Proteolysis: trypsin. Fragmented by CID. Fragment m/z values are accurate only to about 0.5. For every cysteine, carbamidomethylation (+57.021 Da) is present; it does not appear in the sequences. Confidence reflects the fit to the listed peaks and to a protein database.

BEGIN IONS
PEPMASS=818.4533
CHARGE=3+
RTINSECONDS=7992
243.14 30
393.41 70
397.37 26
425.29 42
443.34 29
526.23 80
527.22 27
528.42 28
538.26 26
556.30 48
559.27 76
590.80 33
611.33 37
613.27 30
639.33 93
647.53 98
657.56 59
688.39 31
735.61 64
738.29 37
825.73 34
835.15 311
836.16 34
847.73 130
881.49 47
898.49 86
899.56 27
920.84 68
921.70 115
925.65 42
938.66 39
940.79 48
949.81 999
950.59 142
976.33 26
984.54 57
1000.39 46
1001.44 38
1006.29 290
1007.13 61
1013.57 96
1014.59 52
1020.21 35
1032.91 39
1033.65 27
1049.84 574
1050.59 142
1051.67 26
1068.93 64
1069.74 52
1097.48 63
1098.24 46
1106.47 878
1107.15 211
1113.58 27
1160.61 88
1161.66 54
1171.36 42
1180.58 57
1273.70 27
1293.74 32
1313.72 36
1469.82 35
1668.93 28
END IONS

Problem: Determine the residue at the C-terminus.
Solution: Lysine, symbol K.

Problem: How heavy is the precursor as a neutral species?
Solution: Result 2452.338 Da; calc: (m/z − 1.00728) × 3.

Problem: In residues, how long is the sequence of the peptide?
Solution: Its length is 22 residues.

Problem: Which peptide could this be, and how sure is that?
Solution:
#1 LELSLGFSHPVIFDIPEGIEIK, 99%

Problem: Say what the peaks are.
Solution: 949.81 y17²⁺ | 1106.47 y20²⁺ | 1049.84 y19²⁺ | 835.15 b15²⁺ | 1006.29 y18²⁺ | 847.73 y15²⁺ | 647.53 b12²⁺ | 1013.57 y9 | 1160.61 y10 | 898.49 y8 | 559.27 y5 | 393.41 y7²⁺ | 735.61 y13²⁺ | 984.54 b9 | 1180.58 b11 | 1014.59 y9 isotope | 556.30 b5 | 881.49 y8-NH3 | 425.29 b4-H2O | 1469.82 y13 | 590.80 b11²⁺ | 1293.74 b12 | 688.39 y6 | 613.27 b6 | 443.34 b4 | 1668.93 b15 | 899.56 y8 isotope | 1273.70 y11 | 538.26 b5-H2O

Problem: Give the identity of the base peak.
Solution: Assignment for m/z 949.81: y17²⁺, i.e. the last 17 residues (GFSHPVIFDIPEGIEIK), charge 2+.

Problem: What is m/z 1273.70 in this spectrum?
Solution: Ion: y11. m/z: 1273.70. Corresponds to the last 11 residues (IFDIPEGIEIK), charge 1+.

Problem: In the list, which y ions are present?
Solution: y5, y6, y7, y8, y9, y10, y11, y13, y15, y17, y18, y19 and y20.

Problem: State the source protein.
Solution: Large ribosomal subunit protein uL6 (rplF, Q6MJ27, Bdellovibrio bacteriovorus), residues 104 to 125.